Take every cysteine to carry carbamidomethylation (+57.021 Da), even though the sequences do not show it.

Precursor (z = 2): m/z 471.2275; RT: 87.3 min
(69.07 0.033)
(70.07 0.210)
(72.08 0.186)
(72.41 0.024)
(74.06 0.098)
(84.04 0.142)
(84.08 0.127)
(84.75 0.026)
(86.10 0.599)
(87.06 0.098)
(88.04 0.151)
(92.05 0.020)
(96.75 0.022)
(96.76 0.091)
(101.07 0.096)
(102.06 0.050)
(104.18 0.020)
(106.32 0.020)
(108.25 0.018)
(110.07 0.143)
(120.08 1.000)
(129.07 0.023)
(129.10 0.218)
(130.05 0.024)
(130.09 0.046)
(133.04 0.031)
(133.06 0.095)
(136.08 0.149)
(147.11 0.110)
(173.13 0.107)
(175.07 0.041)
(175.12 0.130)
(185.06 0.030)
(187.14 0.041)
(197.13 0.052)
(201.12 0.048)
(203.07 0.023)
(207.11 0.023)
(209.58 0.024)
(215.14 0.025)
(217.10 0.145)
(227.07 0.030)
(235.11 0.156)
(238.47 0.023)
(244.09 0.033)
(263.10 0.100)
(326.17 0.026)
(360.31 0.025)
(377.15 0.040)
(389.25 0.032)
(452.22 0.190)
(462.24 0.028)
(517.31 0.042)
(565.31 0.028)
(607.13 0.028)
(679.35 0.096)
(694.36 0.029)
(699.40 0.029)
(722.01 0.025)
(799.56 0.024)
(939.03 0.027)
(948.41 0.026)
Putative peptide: FDNLYNR, favoured
Measured neutral mass: 940.440 Da
Annotation: imm L/I at 86.10, imm N at 87.06, imm D at 88.04, imm F at 120.08, imm Y at 136.08, y1 at 175.12, a2 at 235.11, b2 at 263.10, b3 at 377.15, y3 at 452.22, y4 at 565.31, y5 at 679.35

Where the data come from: Organism of origin: Trichoplax sp. H2. Conditions of this sample: material: whole animals. The enzyme used for digestion was trypsin. The fragmentation method was HCD, and the measurements were made on Q Exactive.